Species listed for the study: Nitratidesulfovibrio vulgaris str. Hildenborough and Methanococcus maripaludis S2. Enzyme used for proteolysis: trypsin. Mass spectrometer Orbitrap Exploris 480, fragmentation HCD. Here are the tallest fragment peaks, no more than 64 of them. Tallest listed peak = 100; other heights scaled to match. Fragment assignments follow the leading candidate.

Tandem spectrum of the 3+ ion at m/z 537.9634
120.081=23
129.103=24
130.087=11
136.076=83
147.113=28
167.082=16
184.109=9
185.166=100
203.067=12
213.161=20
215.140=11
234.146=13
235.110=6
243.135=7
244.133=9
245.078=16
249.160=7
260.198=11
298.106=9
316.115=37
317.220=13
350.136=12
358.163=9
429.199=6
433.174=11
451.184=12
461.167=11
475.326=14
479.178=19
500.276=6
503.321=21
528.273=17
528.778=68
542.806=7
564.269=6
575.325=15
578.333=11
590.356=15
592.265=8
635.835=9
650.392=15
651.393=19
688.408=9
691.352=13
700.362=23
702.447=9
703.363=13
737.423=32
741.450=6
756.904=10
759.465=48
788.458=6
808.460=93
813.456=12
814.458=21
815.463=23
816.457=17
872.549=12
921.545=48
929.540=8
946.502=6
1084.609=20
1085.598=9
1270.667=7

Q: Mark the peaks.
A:
- y1, 147.113
- y2, 234.146
- y4, 475.326
- y5, 590.356
- y6, 737.423
- y7, 808.460
- y8, 921.545
- y9, 1084.609
- y9^2, 542.806
- y11, 1270.667
- y11^2, 635.835
- y12^2, 700.362
- y13^2, 756.904
- b2, 213.161
- b5, 528.273
- y1-H2O, 129.103
- y1-NH3, 130.087
- y12-H2O^2, 691.352
- a2, 185.166
- a5, 500.276
- int(IE-CO), 215.140
- int(AY), 235.110
- int(IE), 243.135
- int(DK), 244.133
- int(ED), 245.078
- int(EDA-H2O), 298.106
- int(EDA), 316.115
- int(DAY), 350.136
- int(IED), 358.163
- int(IEDA), 429.199
- int(EDAY), 479.178
- imm. F, 120.081
- imm. Y, 136.076

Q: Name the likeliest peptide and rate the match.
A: VIEDAYIAFDKISK - 99%
Probably mixed in: QMYFSVGLK (2+, m/z 536.78): y2 260.198, y3 317.220, y5 503.321, y6 650.392, y7 813.456